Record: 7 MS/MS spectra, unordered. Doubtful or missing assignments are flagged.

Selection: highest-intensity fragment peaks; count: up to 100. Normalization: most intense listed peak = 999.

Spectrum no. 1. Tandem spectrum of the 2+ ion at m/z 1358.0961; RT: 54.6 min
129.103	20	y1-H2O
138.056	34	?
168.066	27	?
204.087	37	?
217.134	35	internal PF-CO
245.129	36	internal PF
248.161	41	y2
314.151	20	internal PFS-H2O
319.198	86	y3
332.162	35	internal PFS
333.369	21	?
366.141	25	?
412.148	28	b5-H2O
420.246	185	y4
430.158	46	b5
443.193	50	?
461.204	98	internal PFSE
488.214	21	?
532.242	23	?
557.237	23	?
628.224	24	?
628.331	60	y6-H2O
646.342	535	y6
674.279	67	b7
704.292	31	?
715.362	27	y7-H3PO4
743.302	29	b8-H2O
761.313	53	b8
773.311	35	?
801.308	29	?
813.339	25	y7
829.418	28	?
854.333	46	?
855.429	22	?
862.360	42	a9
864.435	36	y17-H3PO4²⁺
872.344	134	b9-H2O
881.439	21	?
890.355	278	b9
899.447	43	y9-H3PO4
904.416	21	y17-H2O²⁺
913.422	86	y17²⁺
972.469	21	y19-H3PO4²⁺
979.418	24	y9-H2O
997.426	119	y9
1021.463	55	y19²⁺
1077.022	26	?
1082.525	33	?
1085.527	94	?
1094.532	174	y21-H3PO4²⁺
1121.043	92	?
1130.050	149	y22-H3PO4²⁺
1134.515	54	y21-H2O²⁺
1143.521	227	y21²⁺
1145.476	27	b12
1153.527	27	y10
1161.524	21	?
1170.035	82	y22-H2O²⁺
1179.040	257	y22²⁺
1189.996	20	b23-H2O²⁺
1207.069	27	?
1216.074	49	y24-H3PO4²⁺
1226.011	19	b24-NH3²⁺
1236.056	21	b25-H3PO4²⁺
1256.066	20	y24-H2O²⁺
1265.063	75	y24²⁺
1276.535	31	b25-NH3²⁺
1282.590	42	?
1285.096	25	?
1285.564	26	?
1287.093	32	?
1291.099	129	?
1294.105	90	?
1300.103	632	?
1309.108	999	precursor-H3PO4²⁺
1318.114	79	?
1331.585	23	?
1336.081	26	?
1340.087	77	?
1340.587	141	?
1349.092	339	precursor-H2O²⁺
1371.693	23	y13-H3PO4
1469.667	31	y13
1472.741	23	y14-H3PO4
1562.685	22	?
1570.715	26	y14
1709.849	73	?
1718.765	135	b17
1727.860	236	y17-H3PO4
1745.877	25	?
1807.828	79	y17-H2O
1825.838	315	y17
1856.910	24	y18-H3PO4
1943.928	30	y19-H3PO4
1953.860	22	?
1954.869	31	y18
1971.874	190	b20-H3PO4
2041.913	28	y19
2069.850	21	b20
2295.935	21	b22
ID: GEGDAPFSEPGTTSTQRPSS(+79.97)PETATK
Certainty: 0.98
Precursor mass error: +2.5 ppm; Intensity explained: 73%; Bond coverage: 15 of 25; Protein match: Serine/arginine repetitive matrix protein 2 (SRRM2, Q9UQ35); Residues: 304-329

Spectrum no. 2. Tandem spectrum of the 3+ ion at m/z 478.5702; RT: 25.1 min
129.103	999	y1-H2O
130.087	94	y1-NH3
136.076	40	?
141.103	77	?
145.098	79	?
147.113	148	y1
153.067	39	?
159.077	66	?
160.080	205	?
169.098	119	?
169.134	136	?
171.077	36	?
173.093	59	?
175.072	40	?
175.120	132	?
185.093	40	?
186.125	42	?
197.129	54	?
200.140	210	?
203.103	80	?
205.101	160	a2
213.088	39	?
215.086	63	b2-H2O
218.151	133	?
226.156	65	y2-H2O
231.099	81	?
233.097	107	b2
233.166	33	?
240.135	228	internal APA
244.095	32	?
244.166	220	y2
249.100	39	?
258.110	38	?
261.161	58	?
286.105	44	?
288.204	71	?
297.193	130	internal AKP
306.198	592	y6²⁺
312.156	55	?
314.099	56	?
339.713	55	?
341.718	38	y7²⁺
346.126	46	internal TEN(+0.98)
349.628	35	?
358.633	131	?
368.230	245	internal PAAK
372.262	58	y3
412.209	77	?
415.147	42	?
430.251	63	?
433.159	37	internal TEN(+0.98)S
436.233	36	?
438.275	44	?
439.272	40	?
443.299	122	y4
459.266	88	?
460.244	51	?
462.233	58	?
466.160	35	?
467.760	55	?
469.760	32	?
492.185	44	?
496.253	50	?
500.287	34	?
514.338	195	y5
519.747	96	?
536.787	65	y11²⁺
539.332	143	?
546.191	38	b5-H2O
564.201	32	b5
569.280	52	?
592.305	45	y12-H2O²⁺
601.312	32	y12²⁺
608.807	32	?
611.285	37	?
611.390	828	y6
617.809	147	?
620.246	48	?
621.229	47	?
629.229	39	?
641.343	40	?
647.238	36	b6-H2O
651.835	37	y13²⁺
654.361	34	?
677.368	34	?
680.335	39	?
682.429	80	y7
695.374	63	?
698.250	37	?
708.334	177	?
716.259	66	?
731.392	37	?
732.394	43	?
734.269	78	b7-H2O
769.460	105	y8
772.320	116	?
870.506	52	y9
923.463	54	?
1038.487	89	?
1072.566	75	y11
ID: MTEN(+0.98)STSAPAAKPK
Certainty: 0.98
Precursor mass error: +1.4 ppm; Intensity explained: 52%; Bond coverage: 12 of 13; Protein match: Histone H1.0 (H1-0, P07305); Residues: 1-14

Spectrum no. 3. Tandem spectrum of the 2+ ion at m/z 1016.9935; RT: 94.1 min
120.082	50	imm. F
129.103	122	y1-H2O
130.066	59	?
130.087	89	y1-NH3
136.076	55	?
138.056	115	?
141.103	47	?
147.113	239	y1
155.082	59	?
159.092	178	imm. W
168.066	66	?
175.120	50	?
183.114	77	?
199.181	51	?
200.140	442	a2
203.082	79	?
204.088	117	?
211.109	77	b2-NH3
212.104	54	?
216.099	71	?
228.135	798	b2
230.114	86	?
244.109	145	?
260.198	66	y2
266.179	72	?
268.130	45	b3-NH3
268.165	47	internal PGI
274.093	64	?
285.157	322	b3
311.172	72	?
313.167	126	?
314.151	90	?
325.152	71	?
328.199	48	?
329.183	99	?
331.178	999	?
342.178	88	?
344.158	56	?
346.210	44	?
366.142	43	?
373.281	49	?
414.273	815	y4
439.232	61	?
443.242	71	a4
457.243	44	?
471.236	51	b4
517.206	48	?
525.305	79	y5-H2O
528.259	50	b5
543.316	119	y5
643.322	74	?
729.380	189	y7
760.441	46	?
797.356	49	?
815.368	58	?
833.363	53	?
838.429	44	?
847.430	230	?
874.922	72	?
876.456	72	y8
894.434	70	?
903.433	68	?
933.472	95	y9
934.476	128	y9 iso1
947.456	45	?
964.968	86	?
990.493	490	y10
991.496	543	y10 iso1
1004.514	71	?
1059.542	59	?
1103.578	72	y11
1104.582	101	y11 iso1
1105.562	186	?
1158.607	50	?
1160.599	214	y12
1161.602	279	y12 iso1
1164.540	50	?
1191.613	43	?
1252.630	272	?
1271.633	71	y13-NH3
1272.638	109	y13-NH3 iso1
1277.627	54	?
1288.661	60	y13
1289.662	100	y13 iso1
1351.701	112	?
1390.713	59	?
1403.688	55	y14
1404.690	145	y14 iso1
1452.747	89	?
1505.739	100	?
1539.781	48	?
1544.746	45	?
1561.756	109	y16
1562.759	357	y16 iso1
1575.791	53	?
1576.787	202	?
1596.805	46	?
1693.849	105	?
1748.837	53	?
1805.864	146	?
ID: NIGWGTDQGIGGFGEEPGIK via the M+1 peak
Certainty: 0.70
Competing matches: NIGWGTDQ(+0.98)GIGGFGEEPGIK (0.15)
The extra dalton could be deamidation or an isotope peak.
Protein match: Immediate early response 3-interacting protein 1 (IER3IP1, Q9Y5U9); Residues: 30-49

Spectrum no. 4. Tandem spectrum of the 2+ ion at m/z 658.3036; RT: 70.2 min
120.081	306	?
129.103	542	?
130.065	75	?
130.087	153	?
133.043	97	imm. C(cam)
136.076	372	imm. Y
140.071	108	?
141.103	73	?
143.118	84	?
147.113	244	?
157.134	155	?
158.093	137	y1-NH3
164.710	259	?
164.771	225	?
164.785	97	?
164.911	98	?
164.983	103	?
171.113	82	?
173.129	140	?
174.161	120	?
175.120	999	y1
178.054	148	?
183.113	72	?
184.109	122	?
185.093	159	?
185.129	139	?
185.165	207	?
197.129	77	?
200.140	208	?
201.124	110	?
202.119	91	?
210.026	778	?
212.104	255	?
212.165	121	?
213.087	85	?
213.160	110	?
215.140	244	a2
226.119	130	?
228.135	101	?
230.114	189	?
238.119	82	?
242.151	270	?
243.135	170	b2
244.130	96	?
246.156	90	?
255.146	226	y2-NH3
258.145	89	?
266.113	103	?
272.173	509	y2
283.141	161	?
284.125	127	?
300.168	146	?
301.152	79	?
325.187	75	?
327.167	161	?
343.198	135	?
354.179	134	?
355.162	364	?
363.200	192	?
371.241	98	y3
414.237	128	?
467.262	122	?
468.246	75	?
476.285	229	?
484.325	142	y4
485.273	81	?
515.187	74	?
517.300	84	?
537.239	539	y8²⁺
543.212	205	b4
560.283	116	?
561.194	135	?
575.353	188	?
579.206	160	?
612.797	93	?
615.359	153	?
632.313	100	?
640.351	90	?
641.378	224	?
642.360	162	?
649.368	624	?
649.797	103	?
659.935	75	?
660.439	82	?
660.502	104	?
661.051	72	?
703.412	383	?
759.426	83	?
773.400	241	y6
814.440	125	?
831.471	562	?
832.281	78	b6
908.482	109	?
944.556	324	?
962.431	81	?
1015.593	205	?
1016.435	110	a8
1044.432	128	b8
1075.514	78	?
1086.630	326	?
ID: IEYDC(+57.02)ELVPR and a sodium ion in place of a proton (+21.982 Da), position not fixed by the fragments
Certainty: 0.90
Protein match: Protein RCC2 (RCC2, Q9P258); Residues: 301-310

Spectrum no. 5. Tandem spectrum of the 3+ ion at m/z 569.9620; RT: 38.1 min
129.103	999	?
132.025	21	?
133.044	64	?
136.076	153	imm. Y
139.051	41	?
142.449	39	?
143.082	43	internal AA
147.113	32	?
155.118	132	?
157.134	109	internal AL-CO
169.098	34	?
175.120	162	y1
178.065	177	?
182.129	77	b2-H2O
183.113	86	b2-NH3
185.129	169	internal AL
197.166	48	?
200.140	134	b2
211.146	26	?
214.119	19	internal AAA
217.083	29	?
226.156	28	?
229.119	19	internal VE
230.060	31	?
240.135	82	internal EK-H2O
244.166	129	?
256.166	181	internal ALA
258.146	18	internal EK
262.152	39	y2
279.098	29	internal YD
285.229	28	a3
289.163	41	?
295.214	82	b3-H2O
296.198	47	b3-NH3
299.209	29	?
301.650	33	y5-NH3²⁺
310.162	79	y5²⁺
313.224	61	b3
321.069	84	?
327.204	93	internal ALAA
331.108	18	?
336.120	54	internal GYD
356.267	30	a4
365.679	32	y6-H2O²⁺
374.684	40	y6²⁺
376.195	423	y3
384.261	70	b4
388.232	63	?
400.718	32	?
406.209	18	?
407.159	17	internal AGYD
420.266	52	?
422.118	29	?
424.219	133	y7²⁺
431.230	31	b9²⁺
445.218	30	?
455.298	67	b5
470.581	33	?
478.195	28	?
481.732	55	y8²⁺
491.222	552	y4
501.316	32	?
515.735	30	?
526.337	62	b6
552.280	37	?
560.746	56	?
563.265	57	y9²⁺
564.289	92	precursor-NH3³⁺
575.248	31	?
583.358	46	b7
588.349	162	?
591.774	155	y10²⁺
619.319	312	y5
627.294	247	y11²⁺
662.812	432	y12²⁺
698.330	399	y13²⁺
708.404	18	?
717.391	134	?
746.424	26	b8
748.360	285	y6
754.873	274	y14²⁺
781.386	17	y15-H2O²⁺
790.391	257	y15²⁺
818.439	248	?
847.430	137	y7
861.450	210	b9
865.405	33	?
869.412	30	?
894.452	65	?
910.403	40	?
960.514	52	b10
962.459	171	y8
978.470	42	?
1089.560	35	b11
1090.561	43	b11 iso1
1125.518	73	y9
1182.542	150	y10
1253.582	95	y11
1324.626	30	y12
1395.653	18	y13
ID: KALAAAGYDVEKN(+0.98)NSR
Certainty: 0.98
Precursor mass error: +3.2 ppm; Intensity explained: 68%; Bond coverage: 15 of 15

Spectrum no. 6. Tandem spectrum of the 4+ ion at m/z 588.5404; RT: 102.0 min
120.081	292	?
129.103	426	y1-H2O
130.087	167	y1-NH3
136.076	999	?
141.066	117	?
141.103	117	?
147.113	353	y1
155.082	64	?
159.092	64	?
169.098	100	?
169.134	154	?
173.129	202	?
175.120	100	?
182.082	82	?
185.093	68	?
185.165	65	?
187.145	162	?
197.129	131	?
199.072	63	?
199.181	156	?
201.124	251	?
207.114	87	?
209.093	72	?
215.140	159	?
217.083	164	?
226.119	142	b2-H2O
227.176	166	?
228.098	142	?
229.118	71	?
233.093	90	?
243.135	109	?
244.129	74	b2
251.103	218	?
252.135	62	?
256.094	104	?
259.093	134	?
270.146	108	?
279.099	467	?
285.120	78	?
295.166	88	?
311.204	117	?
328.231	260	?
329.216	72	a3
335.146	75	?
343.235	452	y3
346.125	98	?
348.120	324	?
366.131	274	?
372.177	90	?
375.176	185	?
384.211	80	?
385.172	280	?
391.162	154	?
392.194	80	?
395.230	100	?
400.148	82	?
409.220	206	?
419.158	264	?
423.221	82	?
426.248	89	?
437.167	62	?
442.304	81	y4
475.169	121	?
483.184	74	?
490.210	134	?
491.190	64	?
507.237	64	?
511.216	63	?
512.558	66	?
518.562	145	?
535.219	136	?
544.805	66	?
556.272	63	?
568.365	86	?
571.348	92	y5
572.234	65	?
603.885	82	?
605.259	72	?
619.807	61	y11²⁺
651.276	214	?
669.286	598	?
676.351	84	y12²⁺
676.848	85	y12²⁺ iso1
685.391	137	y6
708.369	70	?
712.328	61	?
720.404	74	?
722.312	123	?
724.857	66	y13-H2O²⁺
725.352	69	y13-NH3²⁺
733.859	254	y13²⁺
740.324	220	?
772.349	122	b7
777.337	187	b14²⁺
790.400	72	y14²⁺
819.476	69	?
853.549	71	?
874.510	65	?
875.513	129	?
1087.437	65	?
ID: DKLDGNELDLSLSDLNEVPVK plus a calcium ion in place of two protons (+37.947 Da), site not determined
Certainty: 0.90
Protein match: Leucine-rich repeat-containing protein 59 (LRRC59, Q96AG4); Residues: 13-33

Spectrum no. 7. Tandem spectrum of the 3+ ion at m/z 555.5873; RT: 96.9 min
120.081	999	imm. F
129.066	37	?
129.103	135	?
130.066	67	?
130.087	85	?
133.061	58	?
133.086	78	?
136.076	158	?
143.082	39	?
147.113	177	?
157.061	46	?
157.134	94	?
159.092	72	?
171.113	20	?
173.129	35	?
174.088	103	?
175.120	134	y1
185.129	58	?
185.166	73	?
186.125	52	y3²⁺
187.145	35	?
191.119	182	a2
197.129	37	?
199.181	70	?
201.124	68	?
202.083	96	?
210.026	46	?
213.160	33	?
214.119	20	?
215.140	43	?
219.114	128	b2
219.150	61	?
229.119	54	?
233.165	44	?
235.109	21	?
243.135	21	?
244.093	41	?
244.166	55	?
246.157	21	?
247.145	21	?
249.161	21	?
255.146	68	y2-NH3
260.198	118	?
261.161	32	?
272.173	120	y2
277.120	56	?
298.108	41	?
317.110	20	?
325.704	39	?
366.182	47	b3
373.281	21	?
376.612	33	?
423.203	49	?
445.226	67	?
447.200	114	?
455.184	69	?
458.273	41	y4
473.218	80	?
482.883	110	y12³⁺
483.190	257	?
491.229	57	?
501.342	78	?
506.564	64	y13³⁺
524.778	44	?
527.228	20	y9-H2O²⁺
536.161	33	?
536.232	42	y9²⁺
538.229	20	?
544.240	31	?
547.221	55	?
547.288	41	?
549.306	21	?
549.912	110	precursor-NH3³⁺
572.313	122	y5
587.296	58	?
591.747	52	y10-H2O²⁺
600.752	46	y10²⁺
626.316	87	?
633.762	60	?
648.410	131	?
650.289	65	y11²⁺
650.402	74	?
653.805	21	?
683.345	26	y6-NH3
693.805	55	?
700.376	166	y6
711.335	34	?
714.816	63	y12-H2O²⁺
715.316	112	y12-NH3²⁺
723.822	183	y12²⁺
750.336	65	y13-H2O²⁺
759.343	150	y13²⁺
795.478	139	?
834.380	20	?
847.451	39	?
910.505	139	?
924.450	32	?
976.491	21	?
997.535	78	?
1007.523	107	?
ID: FAFVEFADQNSVPR and a calcium ion in place of two protons (+37.947 Da), position not fixed by the fragments
Certainty: 0.90
Protein match: Splicing regulatory glutamine/lysine-rich protein 1 (SREK1, Q8WXA9); Residues: 108-121

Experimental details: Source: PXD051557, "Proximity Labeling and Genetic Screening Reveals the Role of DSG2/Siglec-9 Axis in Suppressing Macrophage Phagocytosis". The sample was sourced from Homo sapiens. Experimental condition: strain: A375 melanoma cell line; material: cells; extract: streptavidin enrichment of biotinylated proteins. Proteolysis was carried out with trypsin. Spectra were acquired by HCD fragmentation; the instrument was Q Exactive.